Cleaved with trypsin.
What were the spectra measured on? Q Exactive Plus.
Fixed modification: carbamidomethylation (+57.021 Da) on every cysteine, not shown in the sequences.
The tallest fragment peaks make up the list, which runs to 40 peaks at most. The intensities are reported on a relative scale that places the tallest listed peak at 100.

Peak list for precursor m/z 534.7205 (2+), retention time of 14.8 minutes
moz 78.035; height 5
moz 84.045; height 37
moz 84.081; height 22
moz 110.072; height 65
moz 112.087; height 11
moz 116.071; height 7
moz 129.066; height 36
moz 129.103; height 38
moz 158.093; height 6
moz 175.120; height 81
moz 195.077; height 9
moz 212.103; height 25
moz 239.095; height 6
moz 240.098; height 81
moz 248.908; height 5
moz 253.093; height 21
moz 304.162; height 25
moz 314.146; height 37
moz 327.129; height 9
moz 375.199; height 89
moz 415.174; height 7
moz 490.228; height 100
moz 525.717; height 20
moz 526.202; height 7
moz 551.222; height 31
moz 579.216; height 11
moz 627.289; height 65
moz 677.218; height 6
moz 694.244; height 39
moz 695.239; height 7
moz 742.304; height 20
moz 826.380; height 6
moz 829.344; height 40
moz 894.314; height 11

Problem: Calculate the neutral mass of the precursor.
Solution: 1067.426 Da, i.e. (m/z − 1.00728) × 2.

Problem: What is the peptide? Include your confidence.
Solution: (pyro)-QQSDHDAER (99%)

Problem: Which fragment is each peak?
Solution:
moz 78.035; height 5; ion n/a
moz 84.045; height 37; ion a1
moz 84.081; height 22; ion n/a
moz 110.072; height 65; ion Imm-H
moz 112.087; height 11; ion Imm-R-NH3
moz 116.071; height 7; ion n/a
moz 129.066; height 36; ion n/a
moz 129.103; height 38; ion n/a
moz 158.093; height 6; ion y1-NH3
moz 175.120; height 81; ion y1
moz 195.077; height 9; ion n/a
moz 212.103; height 25; ion a2
moz 239.095; height 6; ion n/a
moz 240.098; height 81; ion b2
moz 248.908; height 5; ion n/a
moz 253.093; height 21; ion internal DH
moz 304.162; height 25; ion y2
moz 314.146; height 37; ion y5(2+)
moz 327.129; height 9; ion b3
moz 375.199; height 89; ion y3
moz 415.174; height 7; ion y7(2+)
moz 490.228; height 100; ion y4
moz 525.717; height 20; ion p-H2O(2+)
moz 526.202; height 7; ion p-NH3(2+)
moz 551.222; height 31; ion a5
moz 579.216; height 11; ion b5
moz 627.289; height 65; ion y5
moz 677.218; height 6; ion b6-NH3
moz 694.244; height 39; ion b6
moz 695.239; height 7; ion n/a
moz 742.304; height 20; ion y6
moz 826.380; height 6; ion n/a
moz 829.344; height 40; ion y7
moz 894.314; height 11; ion b8

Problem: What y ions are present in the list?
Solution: y1, y2, y3, y4, y5, y6 and y7.

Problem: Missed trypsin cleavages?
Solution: None present.

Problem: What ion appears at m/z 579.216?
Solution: You are looking at b5 at m/z 579.216, which corresponds to the first 5 residues (QQSDH), charge 1+.

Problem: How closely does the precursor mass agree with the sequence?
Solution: Referenced to the computed m/z of 534.7207, the error is -0.3 ppm.